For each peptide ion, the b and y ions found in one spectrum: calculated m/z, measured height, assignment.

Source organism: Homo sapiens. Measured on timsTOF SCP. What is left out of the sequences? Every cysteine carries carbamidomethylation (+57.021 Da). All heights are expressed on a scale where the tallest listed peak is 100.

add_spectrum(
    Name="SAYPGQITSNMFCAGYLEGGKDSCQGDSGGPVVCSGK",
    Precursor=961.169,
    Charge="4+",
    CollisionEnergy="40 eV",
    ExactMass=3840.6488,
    mass_to_charge=[550.2654, 451.1969, 476.2140, 474.2344, 926.4016, 897.8909, 1047.4650, 717.3566, 430.7184, 419.1925, 990.9229, 531.7479, 1174.5198, 947.4615, 560.2586, 803.4080, 291.1663, 322.1397, 373.6969, 1150.5198, 818.4043, 1119.5099, 604.2726, 1019.4792, 860.4294, 1128.9966, 1457.6188, 905.4363, 624.2879, 1247.5685, 159.0764, 746.3865],
    height=[100, 78, 77, 68, 64, 63, 53, 52, 52, 47, 45, 44, 43, 41, 41, 40, 40, 38, 37, 36, 35, 33, 31, 31, 31, 28, 21, 13, 10, 5, 5, 5],
    annotation=["y5", "y4", "b5", "y10++", "y19++", "y18++", "y21++", "b7", "y9++", "b4", "y20++", "y11++", "b22++", "y10", "y12++", "y8", "y3", "b3", "y7++", "b11", "b8", "y12", "b6", "b10", "y9", "y22++", "b13", "b9", "y13++", "y13", "b2", "y7"]
)

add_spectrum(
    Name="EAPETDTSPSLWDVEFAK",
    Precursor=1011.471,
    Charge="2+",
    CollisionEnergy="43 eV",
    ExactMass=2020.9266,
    mass_to_charge=[708.3563, 365.2183, 593.3293, 831.3367, 298.1397, 494.2609, 528.2300, 427.1823, 894.4356, 744.3046, 1494.7111, 643.2570, 1379.6842, 1191.6045],
    height=[100, 96, 92, 91, 86, 83, 76, 72, 61, 59, 48, 46, 35, 12],
    annotation=["y6", "y3", "y5", "b8", "b3", "y4", "b5", "b4", "y7", "b7", "y13", "b6", "y12", "y10"]
)

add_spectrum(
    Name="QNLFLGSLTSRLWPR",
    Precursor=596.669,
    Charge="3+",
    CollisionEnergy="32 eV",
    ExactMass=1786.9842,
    mass_to_charge=[716.9066, 830.4701, 586.8304, 503.2613, 558.3196, 643.3724, 773.4487],
    height=[100, 83, 68, 64, 64, 56, 34],
    annotation=["y12++", "y14++", "y10++", "b4", "y9++", "y11++", "y13++"]
)

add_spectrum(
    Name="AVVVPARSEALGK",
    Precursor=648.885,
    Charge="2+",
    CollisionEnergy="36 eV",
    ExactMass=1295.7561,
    mass_to_charge=[928.5211, 270.1812, 388.2554, 537.3395, 604.3301, 369.2496, 317.2183, 1093.6365, 780.4727, 1027.5895, 909.5153, 1126.6578],
    height=[100, 99, 86, 74, 70, 64, 60, 38, 35, 22, 20, 17],
    annotation=["y9", "b3", "y4", "b6", "y6", "b4", "y3", "b11", "b8", "y10", "b9", "y11"]
)

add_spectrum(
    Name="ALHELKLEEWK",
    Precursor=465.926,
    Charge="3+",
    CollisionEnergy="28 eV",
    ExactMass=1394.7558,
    mass_to_charge=[333.1921, 467.7715, 451.2299, 704.3614, 532.2928, 416.7318, 945.5404, 462.2347, 805.4930, 473.2738, 537.7951, 322.1874, 606.3246, 662.8666, 564.3140, 591.2773, 1074.5830, 1063.5782, 832.4564],
    height=[100, 75, 72, 70, 70, 68, 66, 60, 56, 55, 53, 52, 52, 50, 50, 45, 30, 27, 13],
    annotation=["y2", "b8++", "b4", "y5", "b9++", "y6++", "y7", "y3", "b7", "y7++", "y8++", "b3", "y9++", "y10++", "b5", "y4", "y8", "b9", "y6"]
)